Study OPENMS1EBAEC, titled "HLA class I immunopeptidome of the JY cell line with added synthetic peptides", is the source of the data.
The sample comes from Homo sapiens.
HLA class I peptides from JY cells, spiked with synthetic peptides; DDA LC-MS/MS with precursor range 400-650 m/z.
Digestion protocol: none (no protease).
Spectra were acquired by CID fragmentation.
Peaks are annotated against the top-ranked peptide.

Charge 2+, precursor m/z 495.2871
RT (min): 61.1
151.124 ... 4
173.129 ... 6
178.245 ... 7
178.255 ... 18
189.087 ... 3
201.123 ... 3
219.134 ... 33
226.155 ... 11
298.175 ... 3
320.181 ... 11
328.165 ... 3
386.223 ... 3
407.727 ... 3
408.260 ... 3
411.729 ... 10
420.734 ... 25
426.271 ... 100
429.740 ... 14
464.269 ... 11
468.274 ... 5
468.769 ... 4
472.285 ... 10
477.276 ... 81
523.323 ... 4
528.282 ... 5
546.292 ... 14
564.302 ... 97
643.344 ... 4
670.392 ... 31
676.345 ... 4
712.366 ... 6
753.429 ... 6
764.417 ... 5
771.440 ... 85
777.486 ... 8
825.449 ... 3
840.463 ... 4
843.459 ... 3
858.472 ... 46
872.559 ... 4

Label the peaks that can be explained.
189.087 internal-TS | 201.123 y(2)-H2O | 219.134 y(2) | 226.155 b(2) | 298.175 internal-PSL | 320.181 y(3) | 386.223 b(7)^2 | 408.260 b(4)-H2O | 420.734 b(8)-H2O^2 | 426.271 b(4) | 429.740 b(8)^2 | 523.323 b(5) | 546.292 y(5)-H2O | 564.302 y(5) | 643.344 internal-PSLPFT | 670.392 b(6) | 753.429 b(7)-H2O | 764.417 y(7) | 771.440 b(7) | 840.463 b(8)-H2O | 843.459 y(8)-H2O | 858.472 b(8)

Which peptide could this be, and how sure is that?
* KPSLPFTSL, 0.99

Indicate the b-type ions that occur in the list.
b2, b4, b5, b6, b7 and b8.

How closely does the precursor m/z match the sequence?
Taking 495.2869 as the calculated m/z, the error equals +0.3 ppm.

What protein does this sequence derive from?
Cytokine receptor common subunit gamma (IL2RG, P31785), residues 3 to 11.